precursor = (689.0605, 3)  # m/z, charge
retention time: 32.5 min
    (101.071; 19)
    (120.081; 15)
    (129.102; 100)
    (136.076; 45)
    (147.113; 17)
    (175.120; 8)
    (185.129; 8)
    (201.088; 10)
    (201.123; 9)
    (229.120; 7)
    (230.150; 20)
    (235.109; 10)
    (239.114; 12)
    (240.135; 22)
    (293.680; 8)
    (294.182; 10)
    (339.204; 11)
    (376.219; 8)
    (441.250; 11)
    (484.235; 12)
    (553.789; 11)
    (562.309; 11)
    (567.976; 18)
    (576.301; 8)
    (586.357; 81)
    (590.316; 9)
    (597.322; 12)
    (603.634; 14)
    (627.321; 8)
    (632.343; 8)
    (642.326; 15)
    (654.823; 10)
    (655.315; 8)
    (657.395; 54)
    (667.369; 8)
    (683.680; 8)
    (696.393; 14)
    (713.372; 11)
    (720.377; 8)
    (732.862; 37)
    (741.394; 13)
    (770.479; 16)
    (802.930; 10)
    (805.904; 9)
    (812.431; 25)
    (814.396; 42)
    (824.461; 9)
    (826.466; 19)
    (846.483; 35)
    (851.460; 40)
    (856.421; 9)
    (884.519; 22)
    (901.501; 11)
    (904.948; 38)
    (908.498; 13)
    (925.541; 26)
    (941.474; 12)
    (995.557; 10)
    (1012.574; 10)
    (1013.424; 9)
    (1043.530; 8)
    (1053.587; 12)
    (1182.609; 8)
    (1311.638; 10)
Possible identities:
* TKPGLTDLVQQNLAPLQTK [confident]
Mods: none; Formula: C91H157N25O29; Theoretical neutral mass: 2064.1579 Da; Precursor error: +0.9 ppm; Backbone bonds with an ion: 11 of 18; Protein match: Mammalian cell entry related domain protein (Celly_2603, F0R9S5); Order not fixed by the main ion series: T1-K2, P3-D7, P15-L16, Q17-T18
Matched peaks: [(101.071, "immonium Q"), (129.102, "y1-H2O"), (147.113, "y1"), (230.150, "b2"), (293.680, "y5^2"), (339.204, "int. PLQ"), (376.219, "y3"), (562.309, "y10-NH3^2"), (586.357, "y5"), (597.322, "int. PGLTDL"), (657.395, "y6"), (696.393, "b13-NH3^2"), (713.372, "b7"), (770.479, "y7"), (826.466, "b8"), (884.519, "y8"), (908.498, "b9-NH3"), (925.541, "b9"), (995.557, "y9-NH3"), (1012.574, "y9"), (1053.587, "b10")]

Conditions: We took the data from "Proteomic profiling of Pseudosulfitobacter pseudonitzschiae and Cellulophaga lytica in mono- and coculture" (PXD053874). The study's record names Cellulophaga lytica and Pseudosulfitobacter pseudonitzschiae. The sample: material: cells from agar colonies; medium: RMAR agar (1.2% agar). Protease for the digest: trypsin. Acquisition: HCD on Orbitrap Exploris 480.